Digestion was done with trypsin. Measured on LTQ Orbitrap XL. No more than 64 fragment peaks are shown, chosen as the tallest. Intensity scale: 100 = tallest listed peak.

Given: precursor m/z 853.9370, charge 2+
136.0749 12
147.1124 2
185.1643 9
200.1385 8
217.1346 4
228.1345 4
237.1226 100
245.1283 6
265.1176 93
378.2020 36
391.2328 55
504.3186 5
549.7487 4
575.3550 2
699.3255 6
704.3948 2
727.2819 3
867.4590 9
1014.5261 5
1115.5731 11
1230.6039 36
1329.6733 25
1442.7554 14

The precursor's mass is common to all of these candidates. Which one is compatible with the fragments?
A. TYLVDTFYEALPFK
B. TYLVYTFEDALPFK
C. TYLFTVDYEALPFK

The answer is A.

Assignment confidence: secure
Ions assigned: Imm-Y at 136.0749, y1 at 147.1124, PF-CO internal at 217.1346, a2 at 237.1226, PF internal at 245.1283, b2 at 265.1176, b3 at 378.2020, y3 at 391.2328, y4 at 504.3186, y5 at 575.3550, y6 at 704.3948, y7 at 867.4590, y8 at 1014.5261, y9 at 1115.5731, y10 at 1230.6039, y11 at 1329.6733, y12 at 1442.7554